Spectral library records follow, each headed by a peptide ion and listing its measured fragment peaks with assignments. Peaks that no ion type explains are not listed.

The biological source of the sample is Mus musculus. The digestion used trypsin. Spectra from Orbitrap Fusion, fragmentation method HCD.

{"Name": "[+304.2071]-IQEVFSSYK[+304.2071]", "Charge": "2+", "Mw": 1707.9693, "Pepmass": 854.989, "productMz": [120.081,136.076,305.216,390.305,418.300,451.322,546.360,675.403,701.420,774.472,788.450,921.541,1034.586,1163.640], "i": [25,11,61,39,97,100,49,44,25,53,52,42,29,23], "annotation": ["imm. F","imm. Y","tag ion","a1","b1","y1","b2","b3","y3","b4","y4","b5","y6","y7"]}
Confidence: 0.99